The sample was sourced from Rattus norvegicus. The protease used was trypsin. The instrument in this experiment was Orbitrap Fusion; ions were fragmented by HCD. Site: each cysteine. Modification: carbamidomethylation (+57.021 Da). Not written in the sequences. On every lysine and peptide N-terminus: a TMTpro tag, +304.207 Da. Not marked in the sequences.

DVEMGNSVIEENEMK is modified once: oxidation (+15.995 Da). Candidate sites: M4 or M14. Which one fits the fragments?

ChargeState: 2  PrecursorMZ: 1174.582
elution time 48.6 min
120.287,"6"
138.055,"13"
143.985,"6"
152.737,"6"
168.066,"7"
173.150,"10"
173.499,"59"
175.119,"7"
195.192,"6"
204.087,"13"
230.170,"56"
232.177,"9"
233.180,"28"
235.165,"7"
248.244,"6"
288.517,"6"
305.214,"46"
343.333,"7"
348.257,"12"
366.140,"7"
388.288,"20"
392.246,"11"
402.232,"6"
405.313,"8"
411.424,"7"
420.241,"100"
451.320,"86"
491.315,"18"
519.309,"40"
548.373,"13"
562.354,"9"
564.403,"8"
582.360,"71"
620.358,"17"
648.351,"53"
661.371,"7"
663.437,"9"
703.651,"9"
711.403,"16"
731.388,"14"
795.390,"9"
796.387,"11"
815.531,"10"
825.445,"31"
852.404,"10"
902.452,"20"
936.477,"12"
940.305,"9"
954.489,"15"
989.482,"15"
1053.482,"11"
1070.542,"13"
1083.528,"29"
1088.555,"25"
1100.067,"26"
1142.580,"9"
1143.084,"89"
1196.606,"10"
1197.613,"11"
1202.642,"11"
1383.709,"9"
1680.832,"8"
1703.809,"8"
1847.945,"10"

M4 carries the modification: DVEM[+15.9949]GNSVIEENEMK. Compatible with y2 at 582.360, y4 at 825.445 and y6 at 1083.528: M4. Not compatible: M14.

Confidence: 99%
Annotated peaks: 305.214 is intact tag, 392.246 is a1, 420.241 is b1, 451.320 is y1, 491.315 is a2, 519.309 is b2, 582.360 is y2, 620.358 is a3, 648.351 is b3, 711.403 is y3, 731.388 is b4-CH4SO, 795.390 is b4, 825.445 is y4, 852.404 is b5, 902.452 is b6-CH4SO, 936.477 is y5-H2O, 954.489 is y5, 989.482 is b7-CH4SO, 1053.482 is b7, 1083.528 is y6, 1088.555 is b8-CH4SO, 1142.580 is prec-CH4SO++, 1196.606 is y7, 1197.613 is y7 isotope